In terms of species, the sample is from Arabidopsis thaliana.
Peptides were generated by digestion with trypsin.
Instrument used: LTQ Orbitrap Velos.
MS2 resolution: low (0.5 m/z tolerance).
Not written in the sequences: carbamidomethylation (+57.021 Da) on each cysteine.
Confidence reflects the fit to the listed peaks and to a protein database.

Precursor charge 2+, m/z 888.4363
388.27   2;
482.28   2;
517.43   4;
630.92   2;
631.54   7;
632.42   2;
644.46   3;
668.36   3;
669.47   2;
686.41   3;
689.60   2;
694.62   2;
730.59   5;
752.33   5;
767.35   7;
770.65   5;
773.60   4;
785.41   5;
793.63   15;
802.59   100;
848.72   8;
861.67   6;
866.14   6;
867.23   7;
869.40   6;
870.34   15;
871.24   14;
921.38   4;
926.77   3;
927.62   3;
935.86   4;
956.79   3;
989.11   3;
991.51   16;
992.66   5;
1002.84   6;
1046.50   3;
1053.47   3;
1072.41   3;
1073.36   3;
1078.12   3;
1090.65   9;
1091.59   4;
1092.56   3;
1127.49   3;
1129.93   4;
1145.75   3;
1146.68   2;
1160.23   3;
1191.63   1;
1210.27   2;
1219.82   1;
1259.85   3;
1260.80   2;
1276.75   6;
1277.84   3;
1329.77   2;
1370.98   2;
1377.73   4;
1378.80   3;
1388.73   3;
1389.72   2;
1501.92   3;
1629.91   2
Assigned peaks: 388.27 is y3, 517.43 is y4, 631.54 is y5, 730.59 is y6, 991.51 is y8, 1090.65 is y9, 1276.75 is y10, 1377.73 is y11, 689.60 is y11^2+, 802.59 is y13^2+, 686.41 is b6, 785.41 is b7, 1046.50 is b9, 1145.75 is b10, 1388.73 is b12, 1501.92 is b13, 1629.91 is b14, 793.63 is y13-H2O^2+, 482.28 is b5-H2O, 668.36 is b6-H2O, 767.35 is b7-H2O, 1127.49 is b10-H2O, 632.42 is y5 iso1, 669.47 is b6-H2O iso1, 992.66 is y8 iso1, 1091.59 is y9 iso1, 1146.68 is b10 iso1, 1277.84 is y10 iso1, 1378.80 is y11 iso1, 1389.72 is b12 iso1
Proposed peptide: ATPETWVNM(ox)VNEIQK
Probability correct: 0.99
Alternatives: none
Mass error: +1.2 ppm; Measured neutral mass: 1774.858 Da